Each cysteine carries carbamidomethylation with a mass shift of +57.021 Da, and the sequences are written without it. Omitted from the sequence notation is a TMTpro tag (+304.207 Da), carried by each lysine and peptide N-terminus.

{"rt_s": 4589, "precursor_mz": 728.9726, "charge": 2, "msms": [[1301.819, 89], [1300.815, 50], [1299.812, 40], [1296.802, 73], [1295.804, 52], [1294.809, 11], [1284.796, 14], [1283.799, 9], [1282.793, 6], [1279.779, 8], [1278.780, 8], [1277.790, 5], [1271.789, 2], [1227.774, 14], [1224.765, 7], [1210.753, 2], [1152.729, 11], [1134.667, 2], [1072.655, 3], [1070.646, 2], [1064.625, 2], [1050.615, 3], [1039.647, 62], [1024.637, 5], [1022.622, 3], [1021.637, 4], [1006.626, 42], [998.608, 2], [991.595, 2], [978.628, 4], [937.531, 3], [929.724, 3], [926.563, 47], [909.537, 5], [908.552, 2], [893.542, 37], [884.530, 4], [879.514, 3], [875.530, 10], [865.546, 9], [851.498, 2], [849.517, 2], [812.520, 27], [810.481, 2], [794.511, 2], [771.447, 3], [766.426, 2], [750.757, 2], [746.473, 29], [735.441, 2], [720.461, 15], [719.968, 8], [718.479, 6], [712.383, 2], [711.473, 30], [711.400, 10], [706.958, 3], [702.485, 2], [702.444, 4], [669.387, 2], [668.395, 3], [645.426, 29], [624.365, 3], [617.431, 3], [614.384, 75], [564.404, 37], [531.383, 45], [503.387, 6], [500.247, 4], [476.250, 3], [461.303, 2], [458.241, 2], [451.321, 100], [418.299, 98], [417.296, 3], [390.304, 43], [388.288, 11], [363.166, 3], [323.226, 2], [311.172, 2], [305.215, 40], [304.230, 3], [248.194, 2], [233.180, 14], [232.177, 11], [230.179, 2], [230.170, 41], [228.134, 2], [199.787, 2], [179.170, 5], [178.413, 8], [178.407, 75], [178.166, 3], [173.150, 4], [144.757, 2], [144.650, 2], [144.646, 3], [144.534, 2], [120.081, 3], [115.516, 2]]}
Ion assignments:
451.321,y_1
418.299,b_1
1039.647,y_6
926.563,y_5
531.383,b_2
390.304,a_1
1006.626,b_6
305.215,cleaved tag
564.404,y_2
893.542,b_5
711.473,y_3
645.426,b_3
746.473,b_4
812.520,y_4
720.461,parent-17^2
875.530,b_5-18
865.546,a_5
719.968,parent-18^2
718.479,a_4
503.387,a_2
909.537,y_5-17
978.628,a_6
1021.637,y_6-18
120.081,imm F
476.250,int(INTF)
617.431,a_3
1022.622,y_6-17
363.166,int(NTF)
908.552,y_5-18
228.134,int(IN)
794.511,y_4-18
Plausible peptides:
1. IINTFLK, confident
Modifications: only the fixed ones
Molecular formula: C57[13C]14H119N11[15N]4O16
Theoretical neutral mass: 1455.9310 Da
Mass error: -0.3 ppm
Taxon: Homo sapiens

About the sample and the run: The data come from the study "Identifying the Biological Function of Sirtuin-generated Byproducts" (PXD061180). The sample analysed here came from Homo sapiens. Recorded for this sample: strain: HCT116; material: cell lysate; extract: soluble fraction after 48-58 °C heat gradient; multiplexed treatments: water control, O-acetyl-ADP-ribose, ADP-ribose, nicotinamide, NAD, AMP (1 mM each). Protein cleavage by trypsin. Fragment spectra were generated by HCD and measured on Orbitrap Fusion Lumos.